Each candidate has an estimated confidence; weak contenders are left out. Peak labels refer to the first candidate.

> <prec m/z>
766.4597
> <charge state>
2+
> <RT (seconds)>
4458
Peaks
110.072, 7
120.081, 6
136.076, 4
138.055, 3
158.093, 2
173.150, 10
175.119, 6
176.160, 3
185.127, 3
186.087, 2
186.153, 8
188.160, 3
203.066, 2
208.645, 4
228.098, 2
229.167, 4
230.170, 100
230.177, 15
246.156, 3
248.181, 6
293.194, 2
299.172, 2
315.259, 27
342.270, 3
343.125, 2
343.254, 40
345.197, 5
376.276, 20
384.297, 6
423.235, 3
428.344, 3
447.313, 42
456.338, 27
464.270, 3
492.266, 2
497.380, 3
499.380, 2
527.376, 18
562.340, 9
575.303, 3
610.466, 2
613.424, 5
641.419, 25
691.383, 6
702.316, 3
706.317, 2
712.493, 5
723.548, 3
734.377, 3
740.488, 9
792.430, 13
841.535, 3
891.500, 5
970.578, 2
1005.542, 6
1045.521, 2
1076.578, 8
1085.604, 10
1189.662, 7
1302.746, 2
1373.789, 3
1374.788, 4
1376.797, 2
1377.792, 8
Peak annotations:
ion	m/z
y1	376.276
y2	447.313
y3	562.340
y4	691.383
y5	792.430
y6	891.500
y7	1005.542
y8	1076.578
y9	1189.662
b1	343.254
b2	456.338
b3	527.376
b4	641.419
b5	740.488
b6	841.535
b7	970.578
b8	1085.604
a1	315.259
a2	428.344
a3	499.380
a4	613.424
a5	712.493
internal-AN-CO	158.093
internal-LA	185.127
internal-AN	186.087
internal-LAN	299.172
whole tag	230.170
First choice: [TMT6plex]-ILANVTEDAK[TMT6plex] (prob. 99%)
Chemical formula: C62[13C]8H120N14[15N]2O21 | Monoisotopic mass: 1530.9023 Da | Matched intensity: 73% | Bonds covered: 9 of 9 | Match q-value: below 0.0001 | From protein: E3 ubiquitin-protein ligase RNF213 (RNF213, Q63HN8) | Precursor neutral mass: 1530.905 Da | Order not shown by the fragments: none

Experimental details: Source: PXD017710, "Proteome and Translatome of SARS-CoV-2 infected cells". organism=Homo sapiens. Conditions of this sample: run type: fraction series; material: cells; fraction: 4. Protein cleavage by trypsin. Precursors were fragmented using HCD; instrument: Q Exactive HF.